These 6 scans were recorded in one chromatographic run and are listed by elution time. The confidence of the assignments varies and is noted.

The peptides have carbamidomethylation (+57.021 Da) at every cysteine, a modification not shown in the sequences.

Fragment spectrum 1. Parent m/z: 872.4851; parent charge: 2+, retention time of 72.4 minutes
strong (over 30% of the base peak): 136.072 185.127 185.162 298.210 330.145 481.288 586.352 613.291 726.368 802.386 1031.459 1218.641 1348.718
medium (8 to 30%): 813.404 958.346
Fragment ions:
- b2, 185.127
- b3, 298.210
- y12, 1218.641
Top hit: AILVESAEELTSLAVAK (0.60)

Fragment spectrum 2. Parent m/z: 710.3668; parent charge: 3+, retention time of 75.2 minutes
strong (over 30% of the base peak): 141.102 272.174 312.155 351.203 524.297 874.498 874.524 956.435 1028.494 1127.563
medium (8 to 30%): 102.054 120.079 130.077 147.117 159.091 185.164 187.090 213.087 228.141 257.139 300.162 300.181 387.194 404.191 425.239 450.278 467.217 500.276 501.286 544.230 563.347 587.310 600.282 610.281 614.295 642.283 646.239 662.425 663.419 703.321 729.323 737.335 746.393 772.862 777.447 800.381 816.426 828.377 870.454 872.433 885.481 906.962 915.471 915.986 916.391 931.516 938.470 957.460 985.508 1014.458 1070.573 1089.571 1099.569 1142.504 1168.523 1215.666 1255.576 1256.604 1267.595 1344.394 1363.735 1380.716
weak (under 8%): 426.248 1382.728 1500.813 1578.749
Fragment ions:
- immonium E, 102.054
- immonium F, 120.079
- immonium W, 159.091
- a2, 272.174
- int PDV, 312.155
- y3, 351.203
- int PDVI, 425.239
- y4, 450.278
- y5, 563.347
- y6, 662.425
- y7, 777.447
- y8, 874.498
- y16-17^2, 906.962
- y16^2, 915.471
- b8, 1028.494
- b9, 1127.563
- y12, 1363.735
- y13, 1500.813
Top hit: LWSIEHFDVQPDVIVFGK (0.99)

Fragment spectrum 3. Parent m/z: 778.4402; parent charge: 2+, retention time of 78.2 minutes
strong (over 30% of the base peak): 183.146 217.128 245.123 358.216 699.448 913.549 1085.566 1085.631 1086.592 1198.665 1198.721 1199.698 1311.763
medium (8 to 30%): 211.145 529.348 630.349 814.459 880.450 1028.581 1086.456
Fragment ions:
- b3, 358.216
- y5, 529.348
- y7, 699.448
- y9, 913.549
- y10, 1028.581
- y12, 1198.665
- y13, 1311.763
Top hit: FPIIGDVDGLGLALR (0.90)

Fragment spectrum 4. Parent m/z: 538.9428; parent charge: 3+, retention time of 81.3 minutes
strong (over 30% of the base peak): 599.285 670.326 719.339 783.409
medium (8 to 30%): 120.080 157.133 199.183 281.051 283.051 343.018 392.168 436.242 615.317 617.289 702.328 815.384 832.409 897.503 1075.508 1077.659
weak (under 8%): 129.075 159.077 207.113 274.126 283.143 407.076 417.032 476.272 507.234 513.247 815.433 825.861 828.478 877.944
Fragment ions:
- immonium F, 120.080
- y4, 599.285
- y5, 670.326
- b7, 719.339
- y6, 783.409
- b8-17, 815.384
- b8, 832.409
Top hit: VGSFEQALIAYFNR (0.90)

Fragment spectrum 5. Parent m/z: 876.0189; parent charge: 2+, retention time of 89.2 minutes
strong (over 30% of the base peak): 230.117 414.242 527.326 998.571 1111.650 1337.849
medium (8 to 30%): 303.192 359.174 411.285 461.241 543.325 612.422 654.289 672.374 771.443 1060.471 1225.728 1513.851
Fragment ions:
- int TQ, 230.117
- b4, 414.242
- b5, 527.326
- y5, 543.325
- y6, 672.374
- y7, 771.443
- y9, 998.571
- y10, 1111.650
- y12, 1337.849
Top hit: AITQLILNLVEGTPIR (0.90)

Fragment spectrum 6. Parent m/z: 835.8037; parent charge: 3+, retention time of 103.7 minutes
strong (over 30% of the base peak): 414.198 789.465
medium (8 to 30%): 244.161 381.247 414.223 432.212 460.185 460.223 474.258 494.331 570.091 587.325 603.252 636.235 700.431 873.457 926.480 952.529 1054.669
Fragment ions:
- y2, 244.161
- int PVLA, 381.247
- y4, 474.258
- b5, 494.331
- y6, 700.431
- b9, 952.529
- y9, 1054.669
Top hit: LPVLATLDELDEAALIQILTEPK (0.90)

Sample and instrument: Enzymatic digestion was performed using trypsin. Note that the instrument was Orbitrap Fusion.